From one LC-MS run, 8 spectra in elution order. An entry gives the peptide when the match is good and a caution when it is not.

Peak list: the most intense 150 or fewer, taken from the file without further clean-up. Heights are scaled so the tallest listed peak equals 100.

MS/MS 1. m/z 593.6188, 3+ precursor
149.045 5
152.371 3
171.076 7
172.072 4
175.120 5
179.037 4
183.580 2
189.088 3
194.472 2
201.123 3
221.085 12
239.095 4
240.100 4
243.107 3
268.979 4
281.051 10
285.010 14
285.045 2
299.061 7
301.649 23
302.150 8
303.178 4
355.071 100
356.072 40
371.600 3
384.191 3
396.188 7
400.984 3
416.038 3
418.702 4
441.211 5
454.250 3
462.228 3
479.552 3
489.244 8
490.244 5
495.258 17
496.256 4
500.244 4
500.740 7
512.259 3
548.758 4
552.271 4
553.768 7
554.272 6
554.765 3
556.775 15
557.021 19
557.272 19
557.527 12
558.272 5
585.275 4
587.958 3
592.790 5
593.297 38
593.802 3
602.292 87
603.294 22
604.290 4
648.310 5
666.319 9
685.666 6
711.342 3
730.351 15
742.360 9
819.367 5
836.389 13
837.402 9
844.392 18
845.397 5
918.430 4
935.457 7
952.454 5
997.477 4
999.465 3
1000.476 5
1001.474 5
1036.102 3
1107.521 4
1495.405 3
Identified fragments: y1 +R = 175.120; y3 +AG = 303.178; y5 +GE = 489.244; y6 +P[+15.9949] = 602.292; y6 2+ = 301.649; y8 +GA = 730.351; y9 +N = 844.392; y11 +GV = 1000.476; y11 2+ = 500.740; y12 2+ +P[+15.9949] = 557.272; b5 = 396.188; b6 +V = 495.258; b7 +G = 552.271; b8 +N = 666.319; b10 +P[+15.9949]G = 836.389; b11 +V = 935.457; y12-NH3 2+ = 548.758; b8-H2O = 648.310; b10-NH3 = 819.367; b11-NH3 = 918.430; int P[+15.9949]G = 171.076; int GN = 172.072; int NGA = 243.107; int VGNP[+15.9949] = 384.191; int P[+15.9949]GVNG = 441.211; y6 2+ isotope = 302.150; y5 isotope = 490.244; y6 isotope = 603.294; y9 isotope = 845.397; y11 isotope = 1001.474
Best hit: GPP[+15.9949]GAVGNP[+15.9949]GVNGAP[+15.9949]GEAGR [toss-up, 40%] or GP[+15.9949]PGAVGNP[+15.9949]GVNGAP[+15.9949]GEAGR [long shot, 30%] or none of these [long shot, 30%]
Positional isomers that this scan does not fully resolve.

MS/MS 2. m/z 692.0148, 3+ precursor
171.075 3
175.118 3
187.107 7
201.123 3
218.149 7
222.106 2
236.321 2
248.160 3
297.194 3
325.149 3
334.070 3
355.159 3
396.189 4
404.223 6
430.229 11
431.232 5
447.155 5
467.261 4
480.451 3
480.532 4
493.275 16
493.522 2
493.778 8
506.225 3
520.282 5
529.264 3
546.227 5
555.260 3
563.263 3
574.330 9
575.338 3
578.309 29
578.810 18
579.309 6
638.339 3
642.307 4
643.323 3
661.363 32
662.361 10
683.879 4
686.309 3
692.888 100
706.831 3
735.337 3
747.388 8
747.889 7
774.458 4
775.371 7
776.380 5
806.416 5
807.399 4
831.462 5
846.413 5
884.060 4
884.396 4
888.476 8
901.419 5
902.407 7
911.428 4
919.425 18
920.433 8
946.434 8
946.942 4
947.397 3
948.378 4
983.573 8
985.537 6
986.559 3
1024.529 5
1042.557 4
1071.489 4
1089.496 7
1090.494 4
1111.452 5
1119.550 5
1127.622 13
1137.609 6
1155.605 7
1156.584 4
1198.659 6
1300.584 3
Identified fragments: y1 +R = 175.118; y4 +TGA = 404.223; y6 +GI = 574.330; y7 +S = 661.363; y8 +I = 774.458; y9 +G = 831.462; y10 +G = 888.476; y11 +P = 985.537; y11 2+ = 493.275; y12 +G = 1042.557; y13 +P[+15.9949] = 1155.605; y13 2+ = 578.309; y17 2+ = 747.388; b5 = 396.189; b11 = 919.425; b13 +P[+15.9949]G = 1089.496; b16 +PGG = 1300.584; y13-H2O = 1137.609; b6-H2O = 506.225; b7-H2O = 563.263; b11-H2O = 901.419; b11-NH3 = 902.407; b13-H2O = 1071.489; int P[+15.9949]G = 171.075; int IS = 201.123; int GPP[+15.9949]G = 325.149; int P[+15.9949]GAP[+15.9949] = 355.159; y11 2+ isotope = 493.778; y6 isotope = 575.338; y13 2+ isotope = 578.810; y13 2+ 2nd isotope = 579.309; y7 isotope = 662.361; y17 2+ isotope = 747.889; b11 isotope = 920.433; b13 isotope = 1090.494
Best hit: GSPGPQGPP[+15.9949]GAP[+15.9949]GPGGISGITGAR [likely, 70%] or none of these [long shot, 30%]

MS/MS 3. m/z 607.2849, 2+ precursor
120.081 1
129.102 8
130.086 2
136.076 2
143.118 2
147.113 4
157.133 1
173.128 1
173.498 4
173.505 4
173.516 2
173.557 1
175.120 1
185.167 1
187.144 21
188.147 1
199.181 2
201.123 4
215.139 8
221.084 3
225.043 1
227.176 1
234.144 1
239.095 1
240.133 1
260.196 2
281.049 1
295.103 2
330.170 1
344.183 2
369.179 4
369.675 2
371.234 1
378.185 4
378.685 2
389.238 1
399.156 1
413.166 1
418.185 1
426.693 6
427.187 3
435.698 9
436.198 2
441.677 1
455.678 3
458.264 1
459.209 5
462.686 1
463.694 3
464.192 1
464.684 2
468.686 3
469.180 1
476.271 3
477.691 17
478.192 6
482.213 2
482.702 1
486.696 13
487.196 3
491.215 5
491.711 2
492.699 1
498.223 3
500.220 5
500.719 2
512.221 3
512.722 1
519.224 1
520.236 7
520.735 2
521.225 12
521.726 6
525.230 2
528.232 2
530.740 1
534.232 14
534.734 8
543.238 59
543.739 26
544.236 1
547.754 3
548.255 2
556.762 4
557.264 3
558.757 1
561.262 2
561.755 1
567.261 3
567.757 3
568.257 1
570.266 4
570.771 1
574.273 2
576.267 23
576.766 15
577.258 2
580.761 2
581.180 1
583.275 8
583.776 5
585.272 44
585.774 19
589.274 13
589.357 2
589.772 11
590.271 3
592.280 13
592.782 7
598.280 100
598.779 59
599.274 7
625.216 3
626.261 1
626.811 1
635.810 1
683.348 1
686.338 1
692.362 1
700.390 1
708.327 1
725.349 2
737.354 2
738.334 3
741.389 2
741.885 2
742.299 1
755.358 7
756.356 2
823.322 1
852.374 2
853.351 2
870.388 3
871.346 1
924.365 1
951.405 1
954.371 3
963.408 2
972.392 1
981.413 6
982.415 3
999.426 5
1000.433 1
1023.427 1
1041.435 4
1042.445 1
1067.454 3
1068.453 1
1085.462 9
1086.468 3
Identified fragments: none made
Best hit: unidentified

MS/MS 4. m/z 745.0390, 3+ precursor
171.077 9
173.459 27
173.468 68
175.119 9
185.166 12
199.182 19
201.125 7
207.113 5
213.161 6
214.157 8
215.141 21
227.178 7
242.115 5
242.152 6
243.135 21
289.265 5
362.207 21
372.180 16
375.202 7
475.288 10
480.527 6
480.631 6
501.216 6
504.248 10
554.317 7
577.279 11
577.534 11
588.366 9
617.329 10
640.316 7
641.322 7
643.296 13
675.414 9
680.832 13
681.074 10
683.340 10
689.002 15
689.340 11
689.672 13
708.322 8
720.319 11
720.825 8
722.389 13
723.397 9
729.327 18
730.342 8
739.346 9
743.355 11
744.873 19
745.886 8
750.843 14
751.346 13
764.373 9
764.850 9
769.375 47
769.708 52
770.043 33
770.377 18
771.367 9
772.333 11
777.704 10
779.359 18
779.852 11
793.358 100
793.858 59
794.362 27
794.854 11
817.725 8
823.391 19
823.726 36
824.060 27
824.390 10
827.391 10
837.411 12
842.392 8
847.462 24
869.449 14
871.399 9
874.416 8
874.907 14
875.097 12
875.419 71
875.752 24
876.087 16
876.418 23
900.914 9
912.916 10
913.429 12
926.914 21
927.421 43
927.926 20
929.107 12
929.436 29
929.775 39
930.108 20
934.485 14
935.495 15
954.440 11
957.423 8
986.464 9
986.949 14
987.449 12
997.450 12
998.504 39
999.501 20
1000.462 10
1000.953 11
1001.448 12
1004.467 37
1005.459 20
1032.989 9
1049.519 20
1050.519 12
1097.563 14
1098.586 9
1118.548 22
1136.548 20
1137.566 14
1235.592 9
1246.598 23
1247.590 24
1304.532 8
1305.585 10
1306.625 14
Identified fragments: y4 = 362.207; y5 +I = 475.288; y6 +L = 588.366; y7 +S = 675.414; y9 +N[+0.9840]G = 847.462; y10 +S = 934.485; y11 +D = 1049.519; y12 +S = 1136.548; y13 +V = 1235.592; b2 +LL = 227.178; b7 = 722.389; b8 +F = 869.449; b9 +E = 998.504; b10 +V = 1097.563; b16 2+ = 823.391; y12-H2O = 1118.548; b17-NH3 2+ = 871.399; a2 = 199.182; b7 isotope = 723.397; y10 isotope = 935.495; b9 isotope = 999.501; y11 isotope = 1050.519
Best hit: LLEASHAFEVSDSN[+0.9840]GSLIASGK [very likely, 95%]
Bonds covered: 12 of 21

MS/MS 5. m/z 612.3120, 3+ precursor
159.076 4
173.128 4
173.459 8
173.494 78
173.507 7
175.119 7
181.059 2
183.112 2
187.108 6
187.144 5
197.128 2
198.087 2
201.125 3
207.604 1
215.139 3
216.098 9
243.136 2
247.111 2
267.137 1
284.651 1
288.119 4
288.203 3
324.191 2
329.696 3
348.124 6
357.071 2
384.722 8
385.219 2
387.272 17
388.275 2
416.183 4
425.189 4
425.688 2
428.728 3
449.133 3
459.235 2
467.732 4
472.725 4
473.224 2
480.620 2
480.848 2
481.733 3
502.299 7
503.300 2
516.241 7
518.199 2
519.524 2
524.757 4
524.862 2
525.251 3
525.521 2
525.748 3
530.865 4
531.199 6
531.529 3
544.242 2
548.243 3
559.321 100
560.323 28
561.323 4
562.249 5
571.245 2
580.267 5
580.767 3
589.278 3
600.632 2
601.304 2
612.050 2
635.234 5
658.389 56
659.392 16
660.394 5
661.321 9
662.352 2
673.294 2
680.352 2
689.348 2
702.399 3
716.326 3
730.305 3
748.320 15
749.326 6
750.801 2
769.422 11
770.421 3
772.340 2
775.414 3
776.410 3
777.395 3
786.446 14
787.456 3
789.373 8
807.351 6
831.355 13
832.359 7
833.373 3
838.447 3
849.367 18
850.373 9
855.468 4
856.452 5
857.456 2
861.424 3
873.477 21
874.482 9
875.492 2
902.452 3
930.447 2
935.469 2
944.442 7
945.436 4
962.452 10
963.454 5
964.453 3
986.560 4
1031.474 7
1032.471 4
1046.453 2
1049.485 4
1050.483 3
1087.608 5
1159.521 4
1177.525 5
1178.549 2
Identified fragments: y1 +R = 175.119; y2 +L = 288.203; y3 +V = 387.272; y4 +D = 502.299; y5 +G = 559.321; y6 +V = 658.389; y6 2+ = 329.696; y7 +Q = 786.446; y8 +S = 873.477; y9 +L = 986.560; y10 +T = 1087.608; b2 +TG = 159.076; b3 +E = 288.119; b4 +C[+58.0055] = 449.133; b5 +K[+58.0055] = 635.234; b6 +I = 748.320; b7 +T = 849.367; b7 2+ = 425.189; b8 +L = 962.452; b8 2+ = 481.733; b9 +S = 1049.485; b9 2+ = 525.251; b10 +Q = 1177.525; b10 2+ = 589.278; y4-NH3 2+ = 243.136; y7-NH3 = 769.422; y7-H2O 2+ = 384.722; y7-NH3 2+ = 385.219; y8-H2O = 855.468; y8-NH3 = 856.452; y8-NH3 2+ = 428.728; b6-H2O = 730.305; b7-H2O = 831.355; b7-H2O 2+ = 416.183; b8-H2O = 944.442; b8-H2O 2+ = 472.725; b9-H2O = 1031.474; b9-H2O 2+ = 516.241; b10-H2O = 1159.521; b10-H2O 2+ = 580.267; b13-NH3 2+ = 716.326; int LS-CO = 173.128; int LS-H2O = 183.112; int IT-CO = 187.144; int IT-H2O = 197.128; int SQ-H2O = 198.087; int LS = 201.125; int IT = 215.139; int SQ = 216.098; int C[+58.0055]K[+58.0055] = 348.124; y3 isotope = 388.275; b7 2+ isotope = 425.688; b8-H2O 2+ isotope = 473.224; y4 isotope = 503.300; b9 2+ isotope = 525.748; y5 isotope = 560.323; y5 2nd isotope = 561.323; b10-H2O 2+ isotope = 580.767; y6 isotope = 659.392; y6 2nd isotope = 660.394; b6 isotope = 749.326; y7-NH3 isotope = 770.421; y7 isotope = 787.456; b7-H2O isotope = 832.359; b7 isotope = 850.373; y8-NH3 isotope = 857.456; y8 isotope = 874.482; y8 2nd isotope = 875.492; b8 isotope = 963.454; b8 2nd isotope = 964.453; b9-H2O isotope = 1032.471; b9 isotope = 1050.483
Best hit: TGEC[+58.0055]K[+58.0055]ITLSQVGDVLR [likely, 75%] or none of these [long shot, 25%]

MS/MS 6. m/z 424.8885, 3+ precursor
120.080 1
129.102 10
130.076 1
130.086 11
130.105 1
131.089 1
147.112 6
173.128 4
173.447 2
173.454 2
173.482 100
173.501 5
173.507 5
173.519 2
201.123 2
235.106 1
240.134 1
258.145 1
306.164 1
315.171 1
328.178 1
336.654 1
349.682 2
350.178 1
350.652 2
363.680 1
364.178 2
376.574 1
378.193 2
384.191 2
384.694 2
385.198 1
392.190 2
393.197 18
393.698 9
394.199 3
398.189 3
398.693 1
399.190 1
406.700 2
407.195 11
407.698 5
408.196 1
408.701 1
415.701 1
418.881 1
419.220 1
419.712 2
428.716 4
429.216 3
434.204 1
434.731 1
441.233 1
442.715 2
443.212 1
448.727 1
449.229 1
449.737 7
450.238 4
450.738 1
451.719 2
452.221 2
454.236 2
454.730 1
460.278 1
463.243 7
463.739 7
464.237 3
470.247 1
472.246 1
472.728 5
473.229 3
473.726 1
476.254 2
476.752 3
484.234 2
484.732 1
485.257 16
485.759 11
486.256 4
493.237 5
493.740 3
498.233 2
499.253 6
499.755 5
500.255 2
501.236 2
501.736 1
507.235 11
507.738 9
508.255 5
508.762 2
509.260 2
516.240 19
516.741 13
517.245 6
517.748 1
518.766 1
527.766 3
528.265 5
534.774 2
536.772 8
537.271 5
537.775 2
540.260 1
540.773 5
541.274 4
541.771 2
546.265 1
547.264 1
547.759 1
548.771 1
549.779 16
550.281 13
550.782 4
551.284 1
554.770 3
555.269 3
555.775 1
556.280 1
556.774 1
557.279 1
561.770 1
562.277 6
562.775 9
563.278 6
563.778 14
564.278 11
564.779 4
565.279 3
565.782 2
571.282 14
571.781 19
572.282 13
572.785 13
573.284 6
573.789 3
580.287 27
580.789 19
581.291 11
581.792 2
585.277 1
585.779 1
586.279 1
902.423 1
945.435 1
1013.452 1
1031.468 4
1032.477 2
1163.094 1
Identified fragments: y1 +K = 147.112; y4 +IAE[+37.9469] = 498.233; y7 2+ +LNS = 406.700; y8 2+ +L = 463.243; y9 2+ +F = 536.772; y10 2+ +S = 580.287; b2 +LS = 201.123; y1-H2O = 129.102; y1-NH3 = 130.086; y7-NH3 2+ = 398.189; y8-H2O 2+ = 454.236; y8-NH3 2+ = 454.730; y9-H2O 2+ = 527.766; y9-NH3 2+ = 528.265; y10-H2O 2+ = 571.282; y10-NH3 2+ = 571.781; a2 = 173.128; p-H2O 3+ = 418.881; p-NH3 3+ = 419.220; Imm-F = 120.080; y1-H2O isotope = 130.105; y1-NH3 isotope = 131.089; y7-NH3 2+ isotope = 398.693; y9 2+ isotope = 537.271; y9 2+ 2nd isotope = 537.775; y10-NH3 2+ isotope = 572.282; y10-NH3 2+ 2nd isotope = 572.785; y10-NH3 2+ 3rd isotope = 573.284; y10 2+ isotope = 580.789; y10 2+ 2nd isotope = 581.291; y10 2+ 3rd isotope = 581.792
Best hit: LSFLLNSIAEK, carrying a calcium ion in place of two protons (+37.947 Da) at an undetermined site [very likely, 90%]
Species: Sus scrofa

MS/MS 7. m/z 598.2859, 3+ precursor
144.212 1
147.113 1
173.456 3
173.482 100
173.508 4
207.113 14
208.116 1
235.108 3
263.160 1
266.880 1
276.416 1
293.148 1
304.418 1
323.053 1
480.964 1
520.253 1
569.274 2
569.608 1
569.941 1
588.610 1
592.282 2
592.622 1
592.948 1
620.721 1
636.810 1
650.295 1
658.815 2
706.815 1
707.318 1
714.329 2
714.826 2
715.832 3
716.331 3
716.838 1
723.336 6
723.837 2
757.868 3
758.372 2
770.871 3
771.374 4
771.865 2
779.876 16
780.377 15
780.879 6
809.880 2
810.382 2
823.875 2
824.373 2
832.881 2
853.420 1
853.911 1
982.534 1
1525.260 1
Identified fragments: y1 +K = 147.113; y12 2+ = 658.815; y13 2+ +E = 723.336; y14 2+ +L = 779.876; y14 3+ = 520.253; y15 2+ +F = 853.420; y15 3+ = 569.274; b2 +SF = 235.108; y12-NH3 2+ = 650.295; y13-H2O 2+ = 714.329; y14-H2O 2+ = 770.871; y14-NH3 2+ = 771.374; a2 = 207.113; p-H2O 3+ = 592.282; a2 isotope = 208.116; y15 3+ isotope = 569.608; y15 3+ 2nd isotope = 569.941; p-H2O 3+ isotope = 592.622; y13-H2O 2+ isotope = 714.826; y13 2+ isotope = 723.837; y14 2+ isotope = 780.377; y14 2+ 2nd isotope = 780.879
Best hit: SFLENLVTAFNVGSEK with a calcium ion in place of two protons (+37.947 Da); the site is not settled [toss-up, 40%] or none of these [toss-up, 60%]

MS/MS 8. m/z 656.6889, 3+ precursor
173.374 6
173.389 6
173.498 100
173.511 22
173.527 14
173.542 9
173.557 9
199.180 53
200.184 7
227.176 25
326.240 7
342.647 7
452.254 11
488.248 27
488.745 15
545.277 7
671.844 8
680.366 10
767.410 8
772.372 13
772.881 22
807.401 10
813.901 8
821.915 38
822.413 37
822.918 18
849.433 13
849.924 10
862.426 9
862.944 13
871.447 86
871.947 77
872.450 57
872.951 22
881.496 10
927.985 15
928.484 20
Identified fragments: y6 = 767.410; y11 2+ = 671.844; y13 2+ +SN = 772.372; y14 2+ +V = 821.915; y15 2+ +V = 871.447; y16 2+ +L = 927.985; b2 +LL = 227.176; b3 +V = 326.240; y15-H2O 2+ = 862.426; y15-NH3 2+ = 862.944; a2 = 199.180; a2 isotope = 200.184; y14 2+ isotope = 822.413; y14 2+ 2nd isotope = 822.918; y15 2+ isotope = 871.947; y15 2+ 2nd isotope = 872.450; y15 2+ 3rd isotope = 872.951; y16 2+ isotope = 928.484
Best hit: LLVVSNPVDILTYVAWK with a calcium ion in place of two protons (+37.947 Da); the site is not settled [toss-up, 40%] or none of these [toss-up, 60%]

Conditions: The sample was obtained from Sus scrofa. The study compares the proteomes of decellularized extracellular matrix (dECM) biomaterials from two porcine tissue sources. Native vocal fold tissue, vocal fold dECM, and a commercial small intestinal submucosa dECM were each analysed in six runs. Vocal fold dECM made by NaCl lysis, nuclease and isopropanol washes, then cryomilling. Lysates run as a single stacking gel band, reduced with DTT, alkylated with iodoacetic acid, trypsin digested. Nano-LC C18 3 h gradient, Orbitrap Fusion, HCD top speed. Conditions of this sample: material: vocal fold; treatment: native (not decellularized). Digestion protease: trypsin. The mass spectrometer used for acquisition was Orbitrap Fusion.